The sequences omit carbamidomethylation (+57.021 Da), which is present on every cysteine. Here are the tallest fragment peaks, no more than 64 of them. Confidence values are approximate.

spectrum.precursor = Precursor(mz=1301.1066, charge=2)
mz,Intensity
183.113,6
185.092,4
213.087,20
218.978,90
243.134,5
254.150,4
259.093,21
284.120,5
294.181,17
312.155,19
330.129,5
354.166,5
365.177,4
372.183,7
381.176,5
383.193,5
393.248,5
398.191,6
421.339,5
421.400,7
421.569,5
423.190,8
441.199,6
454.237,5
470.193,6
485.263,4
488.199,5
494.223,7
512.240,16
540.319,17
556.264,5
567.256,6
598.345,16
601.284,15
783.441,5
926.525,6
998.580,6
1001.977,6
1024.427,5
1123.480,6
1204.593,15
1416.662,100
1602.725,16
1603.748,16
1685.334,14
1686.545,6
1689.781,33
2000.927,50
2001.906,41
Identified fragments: y2 +FK 294.181, y3 +V 393.248, y4 +F 540.319, y7 +SGV 783.441, y10 +CFN 1204.593, y12 +PD 1416.662, y13 +W 1602.725, y14 +S 1689.781, y17 +PDV 2000.927, b2 +EE 259.093, b3 +L 372.183, b6 +SAA 601.284, b3-H2O 354.166, b4-H2O 441.199, b5-H2O 512.240, int. PD-CO 185.092, int. PD 213.087, int. EL 243.134, int. PDV 312.155, int. APDV 383.193
Best hit: EELSAAPDVSWPDCFNSGVFVFK (0.99)
Share of listed intensity explained: 55% | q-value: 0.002 | Measured neutral mass: 2600.199 Da | Stretches of unproven order: S4-A6, P7-V9, P12-D13, C14-N16, S17-V19, F22-K23

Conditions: The specimen is from Drosophila melanogaster. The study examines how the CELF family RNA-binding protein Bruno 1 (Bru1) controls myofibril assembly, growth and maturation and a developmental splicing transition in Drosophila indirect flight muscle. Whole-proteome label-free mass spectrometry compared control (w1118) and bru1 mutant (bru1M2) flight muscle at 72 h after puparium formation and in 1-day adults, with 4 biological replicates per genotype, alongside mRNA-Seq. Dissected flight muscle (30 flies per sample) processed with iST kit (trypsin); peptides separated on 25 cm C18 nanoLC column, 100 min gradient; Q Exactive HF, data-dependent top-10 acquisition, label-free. Conditions of this sample: material: flight muscle. Proteins were subjected to digestion with trypsin. Data were collected with HCD fragmentation on Q Exactive HF.